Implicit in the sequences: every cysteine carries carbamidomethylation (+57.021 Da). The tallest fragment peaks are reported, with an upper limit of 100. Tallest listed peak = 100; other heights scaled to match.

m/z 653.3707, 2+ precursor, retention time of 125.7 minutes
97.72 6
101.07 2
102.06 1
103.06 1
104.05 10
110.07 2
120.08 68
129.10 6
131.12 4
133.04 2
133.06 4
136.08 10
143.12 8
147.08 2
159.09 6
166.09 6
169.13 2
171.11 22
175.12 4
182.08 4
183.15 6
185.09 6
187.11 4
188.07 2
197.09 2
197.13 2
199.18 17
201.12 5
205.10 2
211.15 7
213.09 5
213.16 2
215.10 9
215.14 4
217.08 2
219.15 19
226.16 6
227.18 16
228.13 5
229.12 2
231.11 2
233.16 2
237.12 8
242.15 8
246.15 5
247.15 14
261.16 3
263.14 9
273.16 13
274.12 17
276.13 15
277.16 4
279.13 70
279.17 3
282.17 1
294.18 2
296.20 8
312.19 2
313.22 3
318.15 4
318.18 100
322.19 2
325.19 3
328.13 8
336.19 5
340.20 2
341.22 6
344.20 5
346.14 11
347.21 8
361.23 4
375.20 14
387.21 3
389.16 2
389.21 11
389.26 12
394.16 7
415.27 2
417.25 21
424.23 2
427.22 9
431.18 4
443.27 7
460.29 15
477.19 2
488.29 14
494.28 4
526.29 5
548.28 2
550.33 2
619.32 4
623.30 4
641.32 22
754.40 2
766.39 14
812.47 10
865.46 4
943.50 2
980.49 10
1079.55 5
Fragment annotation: 120.08 (Imm-F); 199.18 (a2); 227.18 (b2); 766.39 (y6); 980.49 (y8); 1079.55 (y9); 619.32 (y5); 865.46 (y7); 175.12 (y1); 548.28 (y4); 322.19 (y2); 424.23 (y7-H2O++); 102.06 (Imm-E)
Candidate: LLVDVFAPEFR (99%)
Modifications: none
Calculated monoisotopic mass: 1304.7129 Da
Mass error: +10.7 ppm
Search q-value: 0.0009
Protein: WASH complex subunit 4 (NEMVEDRAFT_v1g182990, A7RX82)
Protein positions: 877-887
Taxon: Nematostella vectensis
Measured neutral mass: 1304.727 Da
Order not fixed by the main ion series: P8-E9

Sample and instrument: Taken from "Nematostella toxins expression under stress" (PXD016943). Sample origin: Nematostella vectensis. Experimental condition: material: whole polyps (3 females pooled); strain: North Carolina population; treatment: control (20 °C, normal conditions). Digestion: trypsin. Acquisition: HCD on Q Exactive.